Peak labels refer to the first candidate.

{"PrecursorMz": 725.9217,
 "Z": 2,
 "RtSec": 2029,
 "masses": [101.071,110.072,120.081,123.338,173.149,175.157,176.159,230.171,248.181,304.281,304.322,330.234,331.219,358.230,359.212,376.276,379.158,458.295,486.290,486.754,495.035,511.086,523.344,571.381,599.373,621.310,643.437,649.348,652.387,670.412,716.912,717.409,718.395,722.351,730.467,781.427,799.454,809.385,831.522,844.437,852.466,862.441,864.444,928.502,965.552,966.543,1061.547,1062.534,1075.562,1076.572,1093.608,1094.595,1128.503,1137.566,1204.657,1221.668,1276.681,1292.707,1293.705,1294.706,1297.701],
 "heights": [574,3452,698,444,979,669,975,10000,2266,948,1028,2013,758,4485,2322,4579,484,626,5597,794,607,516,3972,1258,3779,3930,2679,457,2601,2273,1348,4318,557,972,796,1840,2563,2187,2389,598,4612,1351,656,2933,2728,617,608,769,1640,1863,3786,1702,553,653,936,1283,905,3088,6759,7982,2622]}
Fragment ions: {"101.071": "Q immonium", "120.081": "F immonium", "230.171": "tag ion", "330.234": "a1", "358.230": "b1", "376.276": "y1", "458.295": "a2", "486.290": "b2", "523.344": "y2", "571.381": "a3", "599.373": "b3", "652.387": "y3", "670.412": "b4", "716.912": "prec-18(2+)", "717.409": "prec-17(2+)", "781.427": "y4", "799.454": "b5", "852.466": "y5", "928.502": "b6", "965.552": "y6", "1075.562": "b7", "1076.572": "y7-17", "1093.608": "y7"}
Peptide candidates:
#1 (+229.16)-QQIAEEFK(+229.16) (confidence 0.99)
Theoretical neutral mass: 1449.8233 Da
Matched intensity: 53%
Species: Rattus norvegicus
Precursor neutral mass: 1449.829 Da
Residues whose order the peaks leave open: none

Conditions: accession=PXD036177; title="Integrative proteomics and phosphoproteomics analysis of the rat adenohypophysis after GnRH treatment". The sample derives from Rattus norvegicus. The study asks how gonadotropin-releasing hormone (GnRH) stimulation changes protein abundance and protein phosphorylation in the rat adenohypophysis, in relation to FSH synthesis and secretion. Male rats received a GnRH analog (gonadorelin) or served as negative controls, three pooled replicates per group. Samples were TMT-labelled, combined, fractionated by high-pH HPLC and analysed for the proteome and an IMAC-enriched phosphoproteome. The sample: material: adenohypophysis; multiplexed conditions: negative control and GnRH (gonadorelin) treated. The protease here was trypsin. Fragmentation: HCD; instrument: Q Exactive HF.